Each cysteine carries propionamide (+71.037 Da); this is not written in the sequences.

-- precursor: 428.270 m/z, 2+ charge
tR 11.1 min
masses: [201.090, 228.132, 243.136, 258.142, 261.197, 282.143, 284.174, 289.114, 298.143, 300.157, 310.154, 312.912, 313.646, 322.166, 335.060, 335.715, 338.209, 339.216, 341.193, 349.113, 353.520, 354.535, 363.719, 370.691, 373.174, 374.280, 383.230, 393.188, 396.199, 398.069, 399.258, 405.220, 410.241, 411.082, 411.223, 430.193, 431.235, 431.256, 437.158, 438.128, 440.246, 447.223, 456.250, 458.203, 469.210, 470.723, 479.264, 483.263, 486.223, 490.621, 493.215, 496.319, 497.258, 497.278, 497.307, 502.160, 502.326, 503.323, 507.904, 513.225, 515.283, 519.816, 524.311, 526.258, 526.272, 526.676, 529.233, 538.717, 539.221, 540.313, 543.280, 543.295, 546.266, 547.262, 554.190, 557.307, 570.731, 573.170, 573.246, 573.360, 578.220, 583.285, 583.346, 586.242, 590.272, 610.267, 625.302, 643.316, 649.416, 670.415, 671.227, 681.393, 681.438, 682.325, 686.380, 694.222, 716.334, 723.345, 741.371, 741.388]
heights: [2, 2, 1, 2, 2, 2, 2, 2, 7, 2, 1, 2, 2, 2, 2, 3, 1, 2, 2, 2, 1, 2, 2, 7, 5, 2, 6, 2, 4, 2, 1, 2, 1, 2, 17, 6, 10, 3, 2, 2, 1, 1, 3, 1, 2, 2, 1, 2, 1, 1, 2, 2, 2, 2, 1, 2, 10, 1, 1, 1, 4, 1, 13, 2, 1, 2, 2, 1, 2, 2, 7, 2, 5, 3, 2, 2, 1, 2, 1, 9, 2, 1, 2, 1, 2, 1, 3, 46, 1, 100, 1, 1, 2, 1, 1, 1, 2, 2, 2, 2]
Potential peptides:
* GKPAELLK, likely, 80%
Fragment annotation: 298.14 PAE internal, 335.72 y6++, 411.22 PAEL internal, 483.26 b5+, 502.33 y4+, 524.31 PAELL internal, 573.36 y5+, 670.42 y6+

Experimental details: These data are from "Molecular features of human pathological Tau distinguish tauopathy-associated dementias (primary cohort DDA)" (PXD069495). The sample comes from Homo sapiens. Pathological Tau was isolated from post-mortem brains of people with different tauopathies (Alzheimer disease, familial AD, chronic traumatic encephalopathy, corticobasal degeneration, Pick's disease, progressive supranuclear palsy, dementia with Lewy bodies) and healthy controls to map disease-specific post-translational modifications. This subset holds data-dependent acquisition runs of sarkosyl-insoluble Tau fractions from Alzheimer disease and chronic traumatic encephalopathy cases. The sample: material: cerebral cortex; clinical group: Alzheimer disease; extract: sarkosyl-insoluble fraction. The protease here was trypsin. Data acquired on timsTOF Pro.